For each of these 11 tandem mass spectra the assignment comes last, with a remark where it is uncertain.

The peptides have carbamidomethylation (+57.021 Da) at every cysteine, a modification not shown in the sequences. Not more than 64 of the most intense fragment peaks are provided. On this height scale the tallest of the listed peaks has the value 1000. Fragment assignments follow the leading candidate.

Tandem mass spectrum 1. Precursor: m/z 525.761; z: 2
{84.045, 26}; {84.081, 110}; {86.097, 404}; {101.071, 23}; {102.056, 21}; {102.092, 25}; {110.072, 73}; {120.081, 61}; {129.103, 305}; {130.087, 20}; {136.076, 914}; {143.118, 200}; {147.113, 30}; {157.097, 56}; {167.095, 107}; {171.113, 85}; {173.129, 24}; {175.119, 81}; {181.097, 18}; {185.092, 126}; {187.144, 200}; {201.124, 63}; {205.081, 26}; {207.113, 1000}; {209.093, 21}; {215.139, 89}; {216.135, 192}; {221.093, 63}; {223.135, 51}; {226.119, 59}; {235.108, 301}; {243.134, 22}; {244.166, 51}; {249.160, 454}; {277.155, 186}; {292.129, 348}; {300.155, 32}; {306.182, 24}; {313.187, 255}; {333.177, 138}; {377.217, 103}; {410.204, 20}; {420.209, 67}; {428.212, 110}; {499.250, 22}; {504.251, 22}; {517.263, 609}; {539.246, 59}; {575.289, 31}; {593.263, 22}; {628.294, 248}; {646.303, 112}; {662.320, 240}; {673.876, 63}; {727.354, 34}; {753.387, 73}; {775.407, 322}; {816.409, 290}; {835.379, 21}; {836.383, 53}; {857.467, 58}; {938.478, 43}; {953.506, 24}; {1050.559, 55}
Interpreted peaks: 205.081 -> y_2 +DA; 333.177 -> y_3 +K; 420.209 -> y_4 +S; 517.263 -> y_5 +P; 646.303 -> y_6 +E; 816.409 -> y_8 +GI; 235.108 -> b_2 +AY; 292.129 -> b_3 +G; 499.250 -> y_5-H2O; 628.294 -> y_6-H2O; 207.113 -> a_2; 143.118 -> internal-GI-CO; 157.097 -> internal-PS-CO; 171.113 -> internal-GI; 185.092 -> internal-PS; 215.139 -> internal-IE-CO; 216.135 -> internal-SK; 221.093 -> internal-YG; 243.134 -> internal-IE; 300.155 -> internal-GIE; 313.187 -> internal-PSK; 428.212 -> internal-PSKD; 84.045 -> immonium E-H2O; 84.081 -> immonium K-NH3; 86.097 -> immonium L/I; 102.056 -> immonium E; 136.076 -> immonium Y
Putative peptide: AYGIEPSKDA
Confidence in the match: 95%
Elemental formula: C46H71N11O17
Backbone bonds with an ion: 7 of 9
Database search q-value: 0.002
Source protein: Amidohydrolase-related domain-containing protein (BJF96_g9313, A0AA44W9K9)
Residues the ladder does not order: A1-Y2, D9-A10

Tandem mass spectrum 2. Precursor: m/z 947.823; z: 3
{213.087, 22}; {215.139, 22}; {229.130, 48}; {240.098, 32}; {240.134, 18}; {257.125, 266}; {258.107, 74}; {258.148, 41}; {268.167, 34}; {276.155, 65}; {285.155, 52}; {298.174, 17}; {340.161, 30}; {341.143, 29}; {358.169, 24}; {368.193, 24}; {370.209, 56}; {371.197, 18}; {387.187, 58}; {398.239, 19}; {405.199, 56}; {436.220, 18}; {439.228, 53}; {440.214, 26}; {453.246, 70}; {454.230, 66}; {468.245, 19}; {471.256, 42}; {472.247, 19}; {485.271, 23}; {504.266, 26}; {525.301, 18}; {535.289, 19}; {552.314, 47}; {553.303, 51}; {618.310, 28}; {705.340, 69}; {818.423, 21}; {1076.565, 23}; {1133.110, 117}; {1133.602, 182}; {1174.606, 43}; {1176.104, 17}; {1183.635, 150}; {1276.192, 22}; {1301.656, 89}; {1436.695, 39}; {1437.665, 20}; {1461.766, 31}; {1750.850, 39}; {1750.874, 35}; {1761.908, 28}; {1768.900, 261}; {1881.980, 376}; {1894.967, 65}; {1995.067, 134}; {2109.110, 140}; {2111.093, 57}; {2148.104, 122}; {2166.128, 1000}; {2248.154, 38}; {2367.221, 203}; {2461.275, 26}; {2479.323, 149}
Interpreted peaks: 215.139 -> b_2 +LT; 1174.606 -> b_22++
Putative peptide: LTLISYTTGGGDINFDIKVMHAYRR
Confidence in the match: 50%

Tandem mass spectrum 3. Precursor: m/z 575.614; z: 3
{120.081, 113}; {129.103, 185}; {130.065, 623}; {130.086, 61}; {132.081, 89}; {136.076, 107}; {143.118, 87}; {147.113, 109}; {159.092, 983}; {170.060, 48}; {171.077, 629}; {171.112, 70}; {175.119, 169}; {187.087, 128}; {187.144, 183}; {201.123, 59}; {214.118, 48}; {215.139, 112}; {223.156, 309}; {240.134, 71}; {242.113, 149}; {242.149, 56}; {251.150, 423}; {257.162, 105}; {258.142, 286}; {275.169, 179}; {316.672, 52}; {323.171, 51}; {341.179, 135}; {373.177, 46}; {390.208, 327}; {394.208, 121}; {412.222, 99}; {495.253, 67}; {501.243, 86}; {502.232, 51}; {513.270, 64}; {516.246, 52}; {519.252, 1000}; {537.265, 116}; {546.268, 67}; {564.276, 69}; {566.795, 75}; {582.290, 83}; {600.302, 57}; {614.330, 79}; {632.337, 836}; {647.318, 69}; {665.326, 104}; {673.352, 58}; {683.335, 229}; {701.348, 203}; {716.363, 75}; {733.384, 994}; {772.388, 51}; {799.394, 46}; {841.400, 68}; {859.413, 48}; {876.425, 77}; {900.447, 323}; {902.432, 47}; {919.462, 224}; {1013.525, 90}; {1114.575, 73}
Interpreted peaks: no ion series assigned
Putative peptide: unassigned

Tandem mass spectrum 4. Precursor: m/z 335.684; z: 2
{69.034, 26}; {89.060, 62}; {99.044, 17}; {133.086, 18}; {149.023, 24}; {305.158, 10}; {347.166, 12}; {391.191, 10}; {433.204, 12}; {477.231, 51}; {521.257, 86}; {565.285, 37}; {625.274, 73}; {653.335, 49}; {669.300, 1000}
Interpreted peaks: no ion series assigned
Putative peptide: none found

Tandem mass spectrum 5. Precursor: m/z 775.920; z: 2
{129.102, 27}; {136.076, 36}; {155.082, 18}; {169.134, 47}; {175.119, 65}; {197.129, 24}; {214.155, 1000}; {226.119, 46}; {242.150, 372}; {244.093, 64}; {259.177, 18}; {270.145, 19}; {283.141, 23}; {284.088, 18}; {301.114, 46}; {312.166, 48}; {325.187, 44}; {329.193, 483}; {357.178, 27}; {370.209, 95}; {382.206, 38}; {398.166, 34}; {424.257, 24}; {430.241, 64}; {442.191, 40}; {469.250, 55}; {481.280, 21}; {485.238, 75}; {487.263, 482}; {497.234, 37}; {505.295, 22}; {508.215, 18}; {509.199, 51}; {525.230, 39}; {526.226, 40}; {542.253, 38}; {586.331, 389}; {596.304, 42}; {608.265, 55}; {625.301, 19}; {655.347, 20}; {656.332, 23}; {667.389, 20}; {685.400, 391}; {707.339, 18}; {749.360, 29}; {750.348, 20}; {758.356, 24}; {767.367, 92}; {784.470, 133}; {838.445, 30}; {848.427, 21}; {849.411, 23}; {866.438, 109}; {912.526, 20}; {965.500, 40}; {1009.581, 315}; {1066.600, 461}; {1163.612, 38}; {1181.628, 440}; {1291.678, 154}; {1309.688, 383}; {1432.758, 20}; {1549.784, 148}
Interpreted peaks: no ion series assigned
Putative peptide: unknown

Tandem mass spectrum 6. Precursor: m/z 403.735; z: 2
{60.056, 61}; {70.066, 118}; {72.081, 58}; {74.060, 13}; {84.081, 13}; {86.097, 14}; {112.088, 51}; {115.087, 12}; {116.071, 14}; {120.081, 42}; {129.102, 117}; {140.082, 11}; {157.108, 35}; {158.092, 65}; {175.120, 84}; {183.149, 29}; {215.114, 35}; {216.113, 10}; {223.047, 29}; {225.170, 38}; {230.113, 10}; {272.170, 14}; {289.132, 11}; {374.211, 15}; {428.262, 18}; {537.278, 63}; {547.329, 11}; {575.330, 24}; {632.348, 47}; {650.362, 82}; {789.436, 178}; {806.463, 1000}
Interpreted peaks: 175.120 -> y_1 +R; 537.278 -> y_5; 650.362 -> y_6 +L; 428.262 -> b_4; 575.330 -> b_5 +F; 632.348 -> b_6 +G; 157.108 -> y_1-H2O; 158.092 -> y_1-NH3; 215.114 -> y_2-NH3; 806.463 -> precursor; 74.060 -> immonium T; 86.097 -> immonium L/I; 112.088 -> immonium R-NH3; 120.081 -> immonium F
Putative peptide: RLGTFGR
Confidence in the match: 90%
Elemental formula: C35H59N13O9
Backbone bonds with an ion: 5 of 6
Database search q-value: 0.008
Source protein: 60S ribosomal protein L36 (BJF96_g7435, A0A2J8BWR1)
Residues the ladder does not order: G3-T4

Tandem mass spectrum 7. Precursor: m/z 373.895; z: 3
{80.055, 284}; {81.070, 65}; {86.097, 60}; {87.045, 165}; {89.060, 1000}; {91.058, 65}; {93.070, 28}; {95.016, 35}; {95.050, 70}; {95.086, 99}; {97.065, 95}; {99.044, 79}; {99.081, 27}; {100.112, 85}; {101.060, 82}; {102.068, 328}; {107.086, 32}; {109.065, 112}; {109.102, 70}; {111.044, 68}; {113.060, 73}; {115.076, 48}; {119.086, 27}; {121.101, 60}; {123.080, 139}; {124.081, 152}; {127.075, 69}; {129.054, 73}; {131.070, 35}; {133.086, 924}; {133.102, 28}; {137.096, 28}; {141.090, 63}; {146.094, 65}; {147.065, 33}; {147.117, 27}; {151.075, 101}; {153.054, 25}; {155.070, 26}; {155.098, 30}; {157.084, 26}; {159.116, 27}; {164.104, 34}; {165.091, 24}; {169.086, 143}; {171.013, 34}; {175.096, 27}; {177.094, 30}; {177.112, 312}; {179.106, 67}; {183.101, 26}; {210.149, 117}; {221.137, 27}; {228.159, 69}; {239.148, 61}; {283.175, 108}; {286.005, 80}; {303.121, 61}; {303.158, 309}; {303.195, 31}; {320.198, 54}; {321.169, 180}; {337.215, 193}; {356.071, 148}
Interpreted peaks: no ion series assigned
Putative peptide: no confident match

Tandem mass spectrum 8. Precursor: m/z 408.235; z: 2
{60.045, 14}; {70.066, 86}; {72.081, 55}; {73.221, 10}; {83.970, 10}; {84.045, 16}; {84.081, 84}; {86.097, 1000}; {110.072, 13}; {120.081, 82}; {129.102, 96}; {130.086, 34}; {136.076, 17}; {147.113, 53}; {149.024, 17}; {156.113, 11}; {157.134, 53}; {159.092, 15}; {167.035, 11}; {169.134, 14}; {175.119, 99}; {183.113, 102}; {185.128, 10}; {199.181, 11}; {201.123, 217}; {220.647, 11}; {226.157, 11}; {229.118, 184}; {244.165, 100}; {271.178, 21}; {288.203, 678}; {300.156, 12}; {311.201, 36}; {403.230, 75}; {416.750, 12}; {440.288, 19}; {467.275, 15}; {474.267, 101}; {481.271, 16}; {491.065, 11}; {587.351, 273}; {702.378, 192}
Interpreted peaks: 175.119 -> y_1 +R; 288.203 -> y_2 +I; 403.230 -> y_3 +D; 474.267 -> y_4 +A; 587.351 -> y_5 +L; 702.378 -> y_6 +D; 229.118 -> b_2 +LD; 271.178 -> y_2-NH3; 201.123 -> a_2; 157.134 -> internal-LA-CO; 185.128 -> internal-LA; 300.156 -> internal-DLA; 86.097 -> immonium L/I
Putative peptide: LDLADIR
Confidence in the match: 95%
Elemental formula: C35H62N10O12
Backbone bonds with an ion: 6 of 6
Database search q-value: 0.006
Source protein: N-acetyltransferase domain-containing protein (BJF96_g2647, A0A2J8CBJ6)
Residues the ladder does not order: none

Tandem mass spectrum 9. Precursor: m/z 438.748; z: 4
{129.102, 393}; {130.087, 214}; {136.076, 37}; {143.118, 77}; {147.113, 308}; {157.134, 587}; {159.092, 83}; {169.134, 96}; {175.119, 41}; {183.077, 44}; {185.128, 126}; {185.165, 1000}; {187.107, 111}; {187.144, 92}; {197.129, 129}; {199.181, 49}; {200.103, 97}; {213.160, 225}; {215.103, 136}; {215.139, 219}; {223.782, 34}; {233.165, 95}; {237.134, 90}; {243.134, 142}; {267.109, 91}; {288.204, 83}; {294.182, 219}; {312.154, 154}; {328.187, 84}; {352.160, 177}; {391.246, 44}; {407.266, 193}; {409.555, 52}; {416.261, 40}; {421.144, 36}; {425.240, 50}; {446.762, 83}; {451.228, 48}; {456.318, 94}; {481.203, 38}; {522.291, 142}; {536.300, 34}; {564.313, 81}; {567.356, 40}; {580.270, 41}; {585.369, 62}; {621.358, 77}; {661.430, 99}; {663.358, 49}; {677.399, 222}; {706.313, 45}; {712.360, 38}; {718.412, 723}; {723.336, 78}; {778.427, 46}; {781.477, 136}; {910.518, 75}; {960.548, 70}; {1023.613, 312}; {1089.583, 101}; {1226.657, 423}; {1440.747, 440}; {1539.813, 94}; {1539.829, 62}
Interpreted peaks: no ion series assigned
Putative peptide: no reliable match

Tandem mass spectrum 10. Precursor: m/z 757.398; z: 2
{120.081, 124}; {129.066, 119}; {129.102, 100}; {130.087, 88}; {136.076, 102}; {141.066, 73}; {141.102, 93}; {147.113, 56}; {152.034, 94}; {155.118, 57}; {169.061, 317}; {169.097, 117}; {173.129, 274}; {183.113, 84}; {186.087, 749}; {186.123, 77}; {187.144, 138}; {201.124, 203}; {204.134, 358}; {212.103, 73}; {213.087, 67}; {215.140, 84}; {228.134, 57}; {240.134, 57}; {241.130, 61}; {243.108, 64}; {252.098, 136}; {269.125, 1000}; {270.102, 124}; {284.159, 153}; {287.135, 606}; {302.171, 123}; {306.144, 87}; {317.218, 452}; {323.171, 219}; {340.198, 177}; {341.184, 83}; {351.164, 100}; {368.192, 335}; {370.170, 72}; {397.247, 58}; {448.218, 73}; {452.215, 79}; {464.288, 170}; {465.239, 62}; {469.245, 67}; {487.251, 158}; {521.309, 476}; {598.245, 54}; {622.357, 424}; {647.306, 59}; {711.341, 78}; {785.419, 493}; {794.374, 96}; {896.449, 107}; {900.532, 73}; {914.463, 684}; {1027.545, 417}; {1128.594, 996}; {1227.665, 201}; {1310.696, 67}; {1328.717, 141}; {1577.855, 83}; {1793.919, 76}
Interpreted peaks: no ion series assigned
Putative peptide: none found

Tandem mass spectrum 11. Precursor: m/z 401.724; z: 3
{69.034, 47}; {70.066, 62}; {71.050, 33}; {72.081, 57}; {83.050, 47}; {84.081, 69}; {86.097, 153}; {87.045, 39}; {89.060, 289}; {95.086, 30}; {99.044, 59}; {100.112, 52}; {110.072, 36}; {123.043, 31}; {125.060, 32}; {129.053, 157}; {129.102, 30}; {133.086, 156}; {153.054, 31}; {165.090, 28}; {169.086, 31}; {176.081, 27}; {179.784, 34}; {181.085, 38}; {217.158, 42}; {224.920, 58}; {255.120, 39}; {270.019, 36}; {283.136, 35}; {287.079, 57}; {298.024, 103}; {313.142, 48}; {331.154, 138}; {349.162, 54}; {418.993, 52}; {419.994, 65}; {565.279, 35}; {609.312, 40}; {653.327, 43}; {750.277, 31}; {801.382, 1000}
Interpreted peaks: no ion series assigned
Putative peptide: unidentified

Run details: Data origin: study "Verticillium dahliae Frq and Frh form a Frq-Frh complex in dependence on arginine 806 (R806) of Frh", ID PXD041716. Sample: Verticillium dahliae JR2. Protease: trypsin. The experiment used Q Exactive HF as its mass spectrometer. Charge deconvolution was applied to those fragments whose charge was readable.